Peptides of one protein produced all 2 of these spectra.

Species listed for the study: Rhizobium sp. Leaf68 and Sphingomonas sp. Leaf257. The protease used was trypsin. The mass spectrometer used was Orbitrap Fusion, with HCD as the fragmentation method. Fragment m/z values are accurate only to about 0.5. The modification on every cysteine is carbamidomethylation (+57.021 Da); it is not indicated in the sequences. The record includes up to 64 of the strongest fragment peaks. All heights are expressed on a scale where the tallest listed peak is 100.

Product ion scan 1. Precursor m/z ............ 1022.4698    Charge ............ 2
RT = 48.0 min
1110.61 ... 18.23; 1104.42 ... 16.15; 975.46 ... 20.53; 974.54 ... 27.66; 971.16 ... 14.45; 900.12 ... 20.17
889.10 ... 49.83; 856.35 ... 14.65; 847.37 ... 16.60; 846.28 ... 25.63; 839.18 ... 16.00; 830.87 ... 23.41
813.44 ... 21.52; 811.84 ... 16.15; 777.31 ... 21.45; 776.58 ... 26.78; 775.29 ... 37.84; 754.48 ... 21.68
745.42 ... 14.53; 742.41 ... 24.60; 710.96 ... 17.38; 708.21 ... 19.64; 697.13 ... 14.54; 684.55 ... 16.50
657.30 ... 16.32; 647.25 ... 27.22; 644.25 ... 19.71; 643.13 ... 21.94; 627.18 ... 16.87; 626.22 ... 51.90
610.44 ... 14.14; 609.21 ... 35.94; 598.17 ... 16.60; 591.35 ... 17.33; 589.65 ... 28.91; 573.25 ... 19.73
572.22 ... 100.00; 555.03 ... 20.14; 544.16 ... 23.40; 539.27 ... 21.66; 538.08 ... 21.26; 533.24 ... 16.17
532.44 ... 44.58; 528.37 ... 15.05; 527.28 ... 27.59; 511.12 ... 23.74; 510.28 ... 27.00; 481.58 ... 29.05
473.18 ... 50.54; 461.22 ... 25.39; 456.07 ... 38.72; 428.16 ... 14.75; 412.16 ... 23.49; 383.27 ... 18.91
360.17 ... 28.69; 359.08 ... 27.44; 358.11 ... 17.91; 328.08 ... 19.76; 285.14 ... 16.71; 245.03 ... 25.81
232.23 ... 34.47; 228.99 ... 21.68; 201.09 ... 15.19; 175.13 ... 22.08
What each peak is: 175.13 [y1]; 232.23 [y2]; 360.17 [y3]; 461.22 [y4]; 532.44 [y5]; 647.25 [y6]; 775.29 [y7]; 846.28 [y8]; 974.54 [y10]; 245.03 [b2]; 359.08 [b3]; 473.18 [b4]; 572.22 [b5]; 742.41 [b7]; 813.44 [b8]; 456.07 [b4-NH3]; 626.22 [b6-NH3]; 544.16 [a5]; 573.25 [b5 M+1]; 627.18 [b6-NH3 M+1]; 847.37 [y8 M+1]; 975.46 [y10 M+1]
Candidate: DENNVAVAGAEGAAQDATQGR, probability 0.99

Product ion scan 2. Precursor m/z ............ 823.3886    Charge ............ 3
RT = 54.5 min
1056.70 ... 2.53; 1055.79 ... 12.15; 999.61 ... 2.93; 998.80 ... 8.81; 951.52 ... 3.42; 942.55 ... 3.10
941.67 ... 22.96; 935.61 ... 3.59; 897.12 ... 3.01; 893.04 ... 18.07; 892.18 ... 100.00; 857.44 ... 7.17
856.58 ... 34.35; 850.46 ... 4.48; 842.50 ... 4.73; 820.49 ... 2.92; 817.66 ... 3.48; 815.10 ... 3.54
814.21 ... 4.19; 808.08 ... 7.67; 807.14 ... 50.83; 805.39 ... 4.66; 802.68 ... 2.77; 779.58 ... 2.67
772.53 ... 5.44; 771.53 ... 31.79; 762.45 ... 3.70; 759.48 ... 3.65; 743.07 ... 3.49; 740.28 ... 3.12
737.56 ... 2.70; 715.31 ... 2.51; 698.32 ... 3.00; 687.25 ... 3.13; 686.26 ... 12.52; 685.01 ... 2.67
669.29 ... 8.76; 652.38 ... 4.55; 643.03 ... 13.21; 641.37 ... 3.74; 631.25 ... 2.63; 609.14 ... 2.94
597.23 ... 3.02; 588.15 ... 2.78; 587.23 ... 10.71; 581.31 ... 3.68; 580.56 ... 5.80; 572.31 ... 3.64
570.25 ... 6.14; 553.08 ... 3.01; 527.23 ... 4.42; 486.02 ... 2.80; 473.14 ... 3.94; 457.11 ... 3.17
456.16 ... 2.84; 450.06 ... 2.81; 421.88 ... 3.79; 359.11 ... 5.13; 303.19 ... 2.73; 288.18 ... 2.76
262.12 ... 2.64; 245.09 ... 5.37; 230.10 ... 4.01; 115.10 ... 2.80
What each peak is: 842.50 [y8]; 643.03 [y13 2+]; 743.07 [y15 2+]; 807.14 [y17 2+]; 856.58 [y18 2+]; 892.18 [y19 2+]; 941.67 [y20 2+]; 998.80 [y21 2+]; 1055.79 [y22 2+]; 115.10 [b1]; 230.10 [b2]; 359.11 [b3]; 473.14 [b4]; 587.23 [b5]; 686.26 [b6]; 652.38 [y6-H2O]; 456.16 [b4-NH3]; 669.29 [b6-NH3]; 740.28 [b7-NH3]; 771.53 [y7 or y16 2+]; 588.15 [b5 M+1]; 687.25 [b6 M+1]
Candidate: [Carbamyl]-ADENNVAVAGAEGAAQDATQGRGPR, probability 0.85

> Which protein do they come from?
Small ribosomal subunit protein uS5 (rpsE, A0A147IT78, Sphingomonas sanguinis).

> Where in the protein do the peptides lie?
ADENNVAVAGAEGAAQDATQGRGPR (2-26), DENNVAVAGAEGAAQDATQGR (3-23).

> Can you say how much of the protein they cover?
10% coverage, from 25 of 239 residues.